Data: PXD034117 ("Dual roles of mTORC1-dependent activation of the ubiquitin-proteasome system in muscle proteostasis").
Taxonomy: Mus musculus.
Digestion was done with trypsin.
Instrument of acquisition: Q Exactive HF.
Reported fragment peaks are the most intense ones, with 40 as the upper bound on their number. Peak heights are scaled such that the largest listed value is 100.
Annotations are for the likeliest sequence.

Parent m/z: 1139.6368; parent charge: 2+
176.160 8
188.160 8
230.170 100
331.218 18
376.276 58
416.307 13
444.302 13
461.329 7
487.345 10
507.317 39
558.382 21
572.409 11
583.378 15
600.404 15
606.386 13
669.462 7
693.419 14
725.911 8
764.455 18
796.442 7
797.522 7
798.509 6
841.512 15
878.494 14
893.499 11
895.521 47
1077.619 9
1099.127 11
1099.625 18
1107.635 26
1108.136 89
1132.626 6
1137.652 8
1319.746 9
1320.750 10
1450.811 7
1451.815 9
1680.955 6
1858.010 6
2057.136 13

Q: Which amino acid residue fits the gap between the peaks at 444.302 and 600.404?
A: That is a gap of 156.102, so it matches arginine (R) (residue mass 156.101).

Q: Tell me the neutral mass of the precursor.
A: 2277.259 Da, which is the difference m/z − 1.00728 multiplied by 2.

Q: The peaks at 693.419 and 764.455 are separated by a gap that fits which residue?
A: The gap comes to 71.036. The residue that fits is alanine (A), residue mass 71.037.

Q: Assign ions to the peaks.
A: intact tag = 230.170; y1 = 376.276; b6-64 = 895.521; y2 = 507.317; precursor-64^2+ = 1107.635; b1 = 331.218; y5 = 764.455; b3 = 600.404; b3-17 = 583.378; y4 = 693.419; y3 = 606.386; a2 = 416.307; b2 = 444.302; a3 = 572.409; y6 = 893.499; y10 M+1 = 1320.750; y8 = 1077.619; b11-64 M+1 = 1451.815; y10 = 1319.746; b8-64 = 1137.652; b11-64 = 1450.811

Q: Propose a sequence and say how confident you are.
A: (+229.16)-TIRPM(+15.99)DIEAIEASVMK(+229.16)
Confidence: 99%

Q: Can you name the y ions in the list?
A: y1, y2, y3, y4, y5, y6, y8 and y10.

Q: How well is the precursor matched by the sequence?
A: The expected m/z is 1139.6312, making the error +4.9 ppm.

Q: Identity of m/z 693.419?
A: m/z 693.419 corresponds to y4, i.e. the last 4 residues (SVMK), charge 1+.

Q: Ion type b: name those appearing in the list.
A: b1, b2 and b3.